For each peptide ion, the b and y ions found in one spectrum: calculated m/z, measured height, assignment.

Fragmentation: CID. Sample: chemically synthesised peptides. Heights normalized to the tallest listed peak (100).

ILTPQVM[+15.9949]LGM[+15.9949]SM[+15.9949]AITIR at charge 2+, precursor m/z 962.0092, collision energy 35
389.251	9	y3
502.335	2	y4
573.372	2	y5
652.403	2	b6
685.846	1	y12²⁺
720.407	1	y6
798.401	100	y14²⁺
799.438	16	b7
807.439	3	y7
848.925	32	y15²⁺
912.522	3	b8
954.475	3	y8
1011.496	7	y9
1116.579	1	b10
1124.580	5	y10
1271.616	7	y11
1370.684	2	y12
1421.684	1	b13
1534.768	5	b14
1595.795	2	y14
1748.900	1	b16

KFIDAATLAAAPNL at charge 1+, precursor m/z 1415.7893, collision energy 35
646.356	3	b6
747.404	1	b7
860.488	8	b8
931.525	11	b9
1002.562	22	b10
1073.599	100	b11
1284.695	4	b13

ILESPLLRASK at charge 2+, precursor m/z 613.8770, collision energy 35
227.175	30	b2
234.145	5	y2
287.687	2	y5²⁺
305.182	5	y3
344.229	3	y6²⁺
356.218	15	b3
392.756	17	y7²⁺
436.272	40	y8²⁺
443.250	20	b4
461.283	21	y4
497.308	23	b9²⁺
500.793	60	y9²⁺
540.303	15	b5
557.335	52	y10²⁺
574.367	25	y5
653.387	4	b6
687.451	9	y6
766.471	13	b7
784.504	100	y7
871.536	94	y8
922.572	10	b8
993.609	11	b9
1000.579	86	y9
1080.641	33	b10
1113.663	7	y10

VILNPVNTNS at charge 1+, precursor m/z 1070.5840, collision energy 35
435.183	3	y4
440.287	4	b4
534.252	2	y5
537.340	6	b5
631.305	100	y6
636.408	26	b6
745.348	35	y7
750.451	26	b7
851.499	33	b8
858.432	14	y8
965.541	25	b9

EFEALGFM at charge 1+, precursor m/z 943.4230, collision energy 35
277.118	1	b2
297.127	1	y2
354.148	1	y3
467.232	6	y4
477.198	3	b4
538.269	4	y5
590.282	24	b5
647.304	21	b6
667.312	5	y6
794.372	100	b7

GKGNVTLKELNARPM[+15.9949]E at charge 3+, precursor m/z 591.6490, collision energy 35
186.124	2	b2
392.149	33	y3
399.745	5	b8²⁺
456.257	5	b5
464.267	45	b9²⁺
488.232	5	y8²⁺
520.809	43	b10²⁺
548.250	40	y4
552.279	43	y9²⁺
557.304	33	b6
577.830	40	b11²⁺
608.821	26	y10²⁺
613.349	10	b12²⁺
619.287	43	y5
659.345	5	y11²⁺
670.388	71	b7
691.399	52	b13²⁺
733.330	100	y6
739.926	24	b14²⁺
794.412	10	y14²⁺
798.483	21	b8
813.443	29	b15²⁺
846.414	52	y7
975.456	45	y8
1040.610	5	b10
1103.551	10	y9

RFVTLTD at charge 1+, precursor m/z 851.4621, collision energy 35
304.177	4	b2
348.177	3	y3
403.245	5	b3
504.293	7	b4
617.377	17	b5
695.361	4	y6
718.425	100	b6

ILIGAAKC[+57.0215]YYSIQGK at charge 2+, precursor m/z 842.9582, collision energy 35
332.193	12	y3
340.259	2	b3
397.281	2	b4
445.277	7	y4
468.318	5	b5
532.309	24	y5
539.355	11	b6
573.784	5	y9²⁺
609.303	3	y10²⁺
620.823	3	b11²⁺
644.821	6	y11²⁺
667.450	6	b7
673.332	31	y12²⁺
677.365	2	b12²⁺
695.372	20	y6
729.874	100	y13²⁺
741.395	1	b13²⁺
769.905	5	b14²⁺
786.416	21	y14²⁺
827.481	8	b8
858.436	16	y7
990.544	11	b9
1018.466	66	y8
1146.561	44	y9
1153.607	18	b10
1217.598	37	y10
1240.639	11	b11
1288.635	12	y11
1345.657	34	y12
1353.724	21	b12
1458.741	11	y13
1481.782	15	b13
1538.804	4	b14

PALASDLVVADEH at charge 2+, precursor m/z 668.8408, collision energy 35
282.181	30	b3
285.119	18	y2
353.218	25	b4
400.146	22	y3
440.250	11	b5
471.183	55	y4
492.735	2	y9²⁺
528.254	1	y10²⁺
555.277	34	b6
570.252	84	y5
584.796	3	y11²⁺
620.314	1	y12²⁺
767.430	53	b8
782.404	40	y7
866.498	42	b9
897.431	38	y8
937.535	17	b10
984.463	100	y9
1052.562	29	b11
1055.500	66	y10
1168.584	50	y11
1181.605	10	b12
1239.622	9	y12

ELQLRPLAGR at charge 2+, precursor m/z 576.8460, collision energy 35
175.119	4	y1
232.140	3	y2
243.134	3	b2
257.161	1	y5²⁺
303.178	4	y3
320.692	2	b5²⁺
335.211	2	y6²⁺
371.193	5	b3
391.753	4	y7²⁺
416.262	5	y4
425.761	1	b7²⁺
455.783	7	y8²⁺
461.279	2	b8²⁺
484.277	2	b4
489.790	1	b9²⁺
512.325	100	y9²⁺
513.314	77	y5
640.378	16	b5
737.430	1	b6
782.500	2	y7
850.515	6	b7
921.552	5	b8
978.573	16	b9

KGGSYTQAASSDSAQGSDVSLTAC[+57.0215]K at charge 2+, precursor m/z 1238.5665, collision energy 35
378.181	6	y3
479.228	22	y4
493.241	4	b5
577.260	2	b12²⁺
592.312	11	y5
594.288	6	b6
662.314	3	y13²⁺
679.344	38	y6
719.828	1	y14²⁺
722.347	12	b7
748.834	2	b16²⁺
778.413	52	y7
792.350	1	b17²⁺
793.384	18	b8
849.864	2	b18²⁺
864.421	29	b9
877.897	2	y18²⁺
893.440	15	y8
899.398	2	b19²⁺
942.914	2	b20²⁺
951.453	16	b10
980.472	12	y9
992.450	1	y20²⁺
999.456	2	b21²⁺
1037.493	46	y10
1038.485	35	b11
1049.980	2	b22²⁺
1073.981	1	y21²⁺
1085.498	1	b23²⁺
1117.498	5	y22²⁺
1146.008	4	y23²⁺
1153.512	90	b12
1165.552	26	y11
1174.519	17	y24²⁺
1311.581	19	b14
1323.621	100	y13
1438.648	19	y14
1439.640	37	b15
1496.661	6	b16
1525.680	26	y15
1583.693	8	b17
1612.712	51	y16
1683.749	34	y17
1698.720	44	b18
1754.786	24	y18
1797.789	23	b19
1882.845	3	y19
1884.821	8	b20
1983.892	7	y20
1997.905	13	b21